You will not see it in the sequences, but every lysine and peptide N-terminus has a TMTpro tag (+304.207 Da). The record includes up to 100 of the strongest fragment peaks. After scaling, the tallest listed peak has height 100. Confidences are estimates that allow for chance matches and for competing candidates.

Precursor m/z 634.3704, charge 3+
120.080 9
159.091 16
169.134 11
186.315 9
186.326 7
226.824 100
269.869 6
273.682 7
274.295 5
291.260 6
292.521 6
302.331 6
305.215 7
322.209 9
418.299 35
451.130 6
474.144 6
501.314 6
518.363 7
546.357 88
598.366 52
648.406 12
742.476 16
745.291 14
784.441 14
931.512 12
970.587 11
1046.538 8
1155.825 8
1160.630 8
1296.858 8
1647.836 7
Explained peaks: 501.31 y5, 598.37 y6, 784.44 y7, 931.51 y8, 1046.54 y9, 418.30 b1, 546.36 b2, 742.48 b4, 970.59 b6, 518.36 a2, 120.08 imm. F, 159.09 imm. W, 305.22 whole tag
Leading candidate: LQPVLDFWPLGGVR
Conf.: very strong
Modifications: only the fixed ones; Chemical formula: C85[13C]7H142N20[15N]2O21; Calculated mass: 1900.0895 Da; Error: -0.1 ppm; Explained intensity: 54%; Order taken from the database: P3-V4, L10-R14

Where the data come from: Taxon: Bdellovibrio bacteriovorus HD100. Conditions of this sample: strain: HD100 and K-12 MG1655; material: cell pellet; genotype: wild type; medium: Ca/HEPES buffer. Cleaved with trypsin. MS/MS acquired on Orbitrap Fusion Lumos.